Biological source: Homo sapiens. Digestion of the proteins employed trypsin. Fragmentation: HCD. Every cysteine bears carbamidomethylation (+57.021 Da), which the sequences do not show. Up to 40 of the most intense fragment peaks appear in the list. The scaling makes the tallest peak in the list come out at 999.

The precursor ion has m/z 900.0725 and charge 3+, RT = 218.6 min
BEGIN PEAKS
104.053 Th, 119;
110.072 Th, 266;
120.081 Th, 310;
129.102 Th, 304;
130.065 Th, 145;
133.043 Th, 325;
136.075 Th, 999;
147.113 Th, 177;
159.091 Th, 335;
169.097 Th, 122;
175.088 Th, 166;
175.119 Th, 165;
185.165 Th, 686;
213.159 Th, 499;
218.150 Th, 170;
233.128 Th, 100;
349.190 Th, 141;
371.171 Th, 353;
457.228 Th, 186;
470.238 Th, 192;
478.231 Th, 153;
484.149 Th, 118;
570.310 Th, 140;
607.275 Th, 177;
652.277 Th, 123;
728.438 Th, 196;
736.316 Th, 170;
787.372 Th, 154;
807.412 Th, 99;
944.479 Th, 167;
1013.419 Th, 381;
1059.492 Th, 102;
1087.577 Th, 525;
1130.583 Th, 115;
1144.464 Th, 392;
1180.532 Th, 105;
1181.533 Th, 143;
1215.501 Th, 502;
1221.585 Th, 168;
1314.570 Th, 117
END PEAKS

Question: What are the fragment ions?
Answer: immonium M = 104.05, immonium F = 120.08, y1-H2O+ = 129.10, immonium C(cam) = 133.04, immonium Y = 136.08, y1+ = 147.11, a2+ = 185.17, b2+ = 213.16, y2+ = 218.15, y3+ = 349.19, b4+ = 457.23, y4+ = 478.23, b5+ = 570.31, y5+ = 607.28, y6+ = 736.32, y8+ = 1013.42, y9+ = 1144.46, y10+ = 1215.50, b10+ = 1221.59, y11+ = 1314.57

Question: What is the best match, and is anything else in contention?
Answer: IVEDIKESFCYVAMNYEEEMAK, firm, 99%

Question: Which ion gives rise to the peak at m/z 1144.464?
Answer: m/z 1144.464 is identified as y9+, representing the last 9 residues (MNYEEEMAK), charge 1+.